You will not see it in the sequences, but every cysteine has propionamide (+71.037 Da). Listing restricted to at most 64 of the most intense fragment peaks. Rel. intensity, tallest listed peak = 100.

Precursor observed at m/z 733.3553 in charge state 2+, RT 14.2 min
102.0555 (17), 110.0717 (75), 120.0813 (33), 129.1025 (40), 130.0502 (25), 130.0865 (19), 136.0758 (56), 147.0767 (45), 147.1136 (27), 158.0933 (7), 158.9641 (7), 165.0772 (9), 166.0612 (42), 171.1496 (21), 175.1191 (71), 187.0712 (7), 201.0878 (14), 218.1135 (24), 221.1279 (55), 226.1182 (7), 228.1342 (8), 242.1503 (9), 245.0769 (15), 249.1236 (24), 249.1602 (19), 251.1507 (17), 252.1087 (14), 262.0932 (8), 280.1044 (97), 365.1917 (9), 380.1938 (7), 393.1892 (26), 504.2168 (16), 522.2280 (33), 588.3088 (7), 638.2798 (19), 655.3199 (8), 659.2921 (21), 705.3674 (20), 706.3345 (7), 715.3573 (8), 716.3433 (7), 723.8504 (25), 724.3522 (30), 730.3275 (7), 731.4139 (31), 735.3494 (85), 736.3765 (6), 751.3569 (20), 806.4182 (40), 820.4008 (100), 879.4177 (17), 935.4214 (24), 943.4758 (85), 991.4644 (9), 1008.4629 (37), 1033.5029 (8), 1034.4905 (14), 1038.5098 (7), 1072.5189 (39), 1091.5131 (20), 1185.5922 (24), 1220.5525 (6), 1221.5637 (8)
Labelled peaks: 175.1191 -> y1, 1034.4905 -> b9, 1220.5525 -> b10, 158.0933 -> y1-NH3, 102.0555 -> a1, 724.3522 -> precursor-H2O^2+, 120.0813 -> imm(F), 1221.5637 -> b10 isotope
Sequence: EKDFNTALDWAR - toss-up, 60%

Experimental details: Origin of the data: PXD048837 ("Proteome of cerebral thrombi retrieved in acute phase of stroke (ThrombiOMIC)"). The sample was prepared from Homo sapiens. The protease here was trypsin. Instrument: Q Exactive; fragmentation: HCD.